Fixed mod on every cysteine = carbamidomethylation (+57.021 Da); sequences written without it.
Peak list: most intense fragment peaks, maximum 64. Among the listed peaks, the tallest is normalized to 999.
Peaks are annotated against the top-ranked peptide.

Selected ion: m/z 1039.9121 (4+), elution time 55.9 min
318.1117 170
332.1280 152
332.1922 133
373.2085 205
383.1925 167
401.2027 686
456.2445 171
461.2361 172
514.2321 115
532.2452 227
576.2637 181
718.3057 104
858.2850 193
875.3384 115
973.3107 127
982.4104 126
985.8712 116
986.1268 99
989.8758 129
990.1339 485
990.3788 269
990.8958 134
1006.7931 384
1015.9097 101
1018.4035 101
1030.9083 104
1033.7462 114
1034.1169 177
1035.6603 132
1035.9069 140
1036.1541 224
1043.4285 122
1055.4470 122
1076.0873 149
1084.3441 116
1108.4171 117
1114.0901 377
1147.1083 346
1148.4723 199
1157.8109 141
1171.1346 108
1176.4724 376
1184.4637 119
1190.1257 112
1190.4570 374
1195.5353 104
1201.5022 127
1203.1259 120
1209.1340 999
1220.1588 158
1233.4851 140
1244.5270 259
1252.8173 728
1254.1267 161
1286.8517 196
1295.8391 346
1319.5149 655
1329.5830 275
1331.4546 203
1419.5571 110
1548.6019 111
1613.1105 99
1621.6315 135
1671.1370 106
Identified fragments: 332.1922 y(3) +NAK, 461.2361 y(4) +E, 576.2637 y(5) +D, 858.2850 y(7) +S(+79.97)D, 973.3107 y(8) +D, 1331.4546 y(11) +TEQ, 1548.6019 y(27)²⁺, 1613.1105 y(28)²⁺ +E, 1114.0901 y(29)³⁺ +D, 1147.1083 y(30)³⁺ +V, 1190.1257 y(31)³⁺ +E, 1209.1340 y(32)³⁺ +G, 1252.8173 y(33)³⁺ +M, 1295.8391 y(34)³⁺ +E, 1319.5149 y(35)³⁺ +A, 989.8758 y(35)⁴⁺, 401.2027 b(4), 532.2452 b(5) +M, 718.3057 b(7) +GE, 1176.4724 b(11), 875.3384 y(8)-H3PO4, 1084.3441 y(9)-NH3, 1233.4851 y(11)-H3PO4, 1419.5571 y(13)-H3PO4, 1018.4035 y(18)-H3PO4²⁺, 1621.6315 y(29)-H3PO4²⁺, 383.1925 b(4)-H2O, 514.2321 b(5)-H2O, 1043.4285 b(10)-H2O, 373.2085 a(4), 1148.4723 a(11), 1035.6603 p-NH3⁴⁺, 318.1117 int EMG, 332.1280 int AEM, 990.1339 y(35)⁴⁺+i, 990.3788 y(35)⁴⁺+2i, 1035.9069 p-NH3⁴⁺+i, 1036.1541 p-NH3⁴⁺+2i, 1190.4570 y(31)³⁺+i
Top hit: SIAEMGEVDEDSESSAKEEEKTEEADTEQDS(+79.97)DDENAK
Est. probability: 0.99
Calculated monoisotopic mass: 4155.6119 Da
Mass error: +1.8 ppm
Intensity explained: 72%
Bonds covered: 16 of 36
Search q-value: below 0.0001

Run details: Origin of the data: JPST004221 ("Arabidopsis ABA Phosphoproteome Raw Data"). Species: Arabidopsis thaliana. Experimental condition: strain: Col-0; genotype: wild type; material: root; treatment: abscisic acid (ABA); dose: 50 µM; time: 0 min; extract: phosphopeptide enrichment (HAMMOC). Proteins were digested with trypsin. Measured on Q Exactive (HCD).